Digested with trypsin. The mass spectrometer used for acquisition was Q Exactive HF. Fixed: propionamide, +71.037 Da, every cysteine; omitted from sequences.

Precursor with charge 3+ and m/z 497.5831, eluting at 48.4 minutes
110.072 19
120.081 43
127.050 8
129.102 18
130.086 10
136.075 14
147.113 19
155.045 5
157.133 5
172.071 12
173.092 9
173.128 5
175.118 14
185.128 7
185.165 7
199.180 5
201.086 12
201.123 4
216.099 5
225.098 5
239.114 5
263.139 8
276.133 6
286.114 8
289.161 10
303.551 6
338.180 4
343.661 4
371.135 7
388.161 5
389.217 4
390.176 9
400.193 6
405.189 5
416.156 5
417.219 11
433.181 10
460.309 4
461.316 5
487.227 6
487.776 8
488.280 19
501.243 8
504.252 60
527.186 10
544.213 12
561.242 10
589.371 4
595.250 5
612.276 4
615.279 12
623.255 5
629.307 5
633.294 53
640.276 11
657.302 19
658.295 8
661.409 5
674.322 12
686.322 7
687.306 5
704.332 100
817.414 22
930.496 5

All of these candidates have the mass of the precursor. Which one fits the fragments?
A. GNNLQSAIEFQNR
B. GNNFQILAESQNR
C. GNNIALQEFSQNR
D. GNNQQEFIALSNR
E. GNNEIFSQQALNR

Answer: B (GNNFQILAESQNR). Counting the matched b and y ions gives 5 for A, 13 for B, 6 for C, 4 for D and 4 for E.

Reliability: 0.99
Peak assignments: 175.118 = y1, 289.161 = y2, 417.219 = y3, 504.252 = y4, 633.294 = y5, 704.332 = y6, 817.414 = y7, 930.496 = y8, 172.071 = b2, 286.114 = b3, 433.181 = b4, 561.242 = b5, 674.322 = b6, 400.193 = y3-NH3, 487.227 = y4-NH3, 615.279 = y5-H2O, 686.322 = y6-H2O, 687.306 = y6-NH3, 343.661 = y6-H2O++, 155.045 = b2-NH3, 416.156 = b4-NH3, 544.213 = b5-NH3, 657.302 = b6-NH3, 405.189 = a4, 157.133 = internal LA-CO, 173.092 = internal AE-CO, 185.128 = internal LA, 201.086 = internal AE, 216.099 = internal SQ, 276.133 = internal FQ, 389.217 = internal FQI, 390.176 = internal NFQ, 120.081 = Imm-F